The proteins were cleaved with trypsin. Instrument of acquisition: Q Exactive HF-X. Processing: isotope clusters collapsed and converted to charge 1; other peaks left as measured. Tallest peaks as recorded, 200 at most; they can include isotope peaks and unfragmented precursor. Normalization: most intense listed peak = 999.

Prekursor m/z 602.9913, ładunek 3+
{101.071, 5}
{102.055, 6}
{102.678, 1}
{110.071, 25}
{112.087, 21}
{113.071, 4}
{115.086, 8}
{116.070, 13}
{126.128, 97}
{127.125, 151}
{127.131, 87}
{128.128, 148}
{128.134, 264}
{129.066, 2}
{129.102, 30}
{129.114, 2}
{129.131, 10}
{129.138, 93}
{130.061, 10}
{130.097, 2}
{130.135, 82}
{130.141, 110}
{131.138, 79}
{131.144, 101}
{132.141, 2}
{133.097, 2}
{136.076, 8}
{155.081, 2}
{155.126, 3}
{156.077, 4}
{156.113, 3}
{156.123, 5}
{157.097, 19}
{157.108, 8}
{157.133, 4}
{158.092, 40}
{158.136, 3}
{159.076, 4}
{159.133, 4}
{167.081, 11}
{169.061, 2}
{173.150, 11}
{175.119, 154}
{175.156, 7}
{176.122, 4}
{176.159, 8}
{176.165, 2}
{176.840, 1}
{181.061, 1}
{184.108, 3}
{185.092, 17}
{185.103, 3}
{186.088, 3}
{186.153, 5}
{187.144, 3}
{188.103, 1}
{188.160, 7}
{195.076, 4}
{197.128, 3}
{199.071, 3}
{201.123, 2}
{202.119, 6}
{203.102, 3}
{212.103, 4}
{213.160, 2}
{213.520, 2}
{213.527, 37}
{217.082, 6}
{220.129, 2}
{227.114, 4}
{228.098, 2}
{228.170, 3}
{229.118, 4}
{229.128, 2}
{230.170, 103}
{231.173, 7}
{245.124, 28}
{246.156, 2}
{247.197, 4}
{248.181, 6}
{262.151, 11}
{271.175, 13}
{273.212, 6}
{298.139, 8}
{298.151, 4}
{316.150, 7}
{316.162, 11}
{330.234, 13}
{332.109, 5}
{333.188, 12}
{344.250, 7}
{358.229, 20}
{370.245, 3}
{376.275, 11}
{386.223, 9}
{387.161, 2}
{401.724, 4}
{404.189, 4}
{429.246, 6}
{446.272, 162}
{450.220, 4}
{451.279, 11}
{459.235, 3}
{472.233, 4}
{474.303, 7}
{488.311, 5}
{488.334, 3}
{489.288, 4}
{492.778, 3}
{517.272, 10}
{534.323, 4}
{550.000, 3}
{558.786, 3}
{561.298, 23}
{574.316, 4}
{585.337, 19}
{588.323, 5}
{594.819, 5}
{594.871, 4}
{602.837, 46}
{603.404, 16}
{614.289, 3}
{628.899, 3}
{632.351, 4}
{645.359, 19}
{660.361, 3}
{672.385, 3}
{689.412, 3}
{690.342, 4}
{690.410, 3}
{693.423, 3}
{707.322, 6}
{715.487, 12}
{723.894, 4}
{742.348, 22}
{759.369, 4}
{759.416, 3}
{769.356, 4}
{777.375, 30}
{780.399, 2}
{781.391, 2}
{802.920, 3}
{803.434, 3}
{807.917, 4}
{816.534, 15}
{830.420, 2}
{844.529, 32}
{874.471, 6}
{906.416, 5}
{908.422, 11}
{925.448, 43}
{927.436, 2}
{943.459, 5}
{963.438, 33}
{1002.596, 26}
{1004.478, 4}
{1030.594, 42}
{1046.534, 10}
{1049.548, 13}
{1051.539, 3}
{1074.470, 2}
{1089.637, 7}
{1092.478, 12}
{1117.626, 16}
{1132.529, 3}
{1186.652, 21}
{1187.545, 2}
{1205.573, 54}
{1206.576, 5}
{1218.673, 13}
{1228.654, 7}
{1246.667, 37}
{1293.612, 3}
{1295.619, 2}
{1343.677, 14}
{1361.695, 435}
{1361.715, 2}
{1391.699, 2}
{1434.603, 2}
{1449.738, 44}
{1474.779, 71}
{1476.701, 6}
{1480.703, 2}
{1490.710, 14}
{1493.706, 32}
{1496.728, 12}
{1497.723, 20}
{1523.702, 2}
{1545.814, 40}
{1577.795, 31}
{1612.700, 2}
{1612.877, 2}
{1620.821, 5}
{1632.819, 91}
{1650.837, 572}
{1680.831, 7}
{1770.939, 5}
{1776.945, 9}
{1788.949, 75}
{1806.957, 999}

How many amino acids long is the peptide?
It has 12 residues.

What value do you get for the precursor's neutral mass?
It comes to 1805.952 Da, via (m/z − 1.00728) × 3.

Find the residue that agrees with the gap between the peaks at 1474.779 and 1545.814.
Gap: 71.035 | Match: alanine (A) | Residue mass: 71.037

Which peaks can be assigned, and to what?
175.119: y1 +R, 262.151: y2 +S, 333.188: y3 +A, 446.272: y4 +L, 561.298: y5 +D, 690.342: y6 +E, 777.375: y7 +S, 906.416: y8 +E, 963.438: y9 +G, 1092.478: y10 +E, 1449.738: y11 +K[+229.1629], 358.229: b1 +[+229.1629]-Q, 715.487: b2 +K[+229.1629], 844.529: b3 +E, 451.279: b4++ +G, 1030.594: b5 +E, 1117.626: b6 +S, 1246.667: b7 +E, 1361.695: b8 +D, 1474.779: b9 +L, 1545.814: b10 +A, 157.108: y1-H2O, 158.092: y1-NH3, 245.124: y2-NH3, 316.162: y3-NH3, 429.246: y4-NH3, 759.369: y7-H2O, 1074.470: y10-H2O, 1228.654: b7-H2O, 1343.677: b8-H2O, 807.917: b11-H2O++, 330.234: a1, 816.534: a3, 1002.596: a5, 1089.637: a6, 1218.673: a7, 1806.957: prec, 332.109: int(SED), 101.071: Q immonium, 102.055: E immonium, 112.087: R-NH3 immonium, 129.114: R immonium, 230.170: intact tag, 126.128: reporter, 127.125: reporter, 127.131: reporter, 128.128: reporter, 128.134: reporter, 129.131: reporter, 129.138: reporter, 130.135: reporter, 130.141: reporter, 131.138: reporter, 131.144: reporter, 132.141: reporter isotope, 176.122: y1 isotope, 231.173: intact tag isotope

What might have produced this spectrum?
{"[+229.1629]-QK[+229.1629]EGESEDLASR": "firm"}

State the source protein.
Golgin subfamily A member 2 (GOLGA2, Q08379), residues 246 to 257.

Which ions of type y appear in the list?
y1, y2, y3, y4, y5, y6, y7, y8, y9, y10 and y11.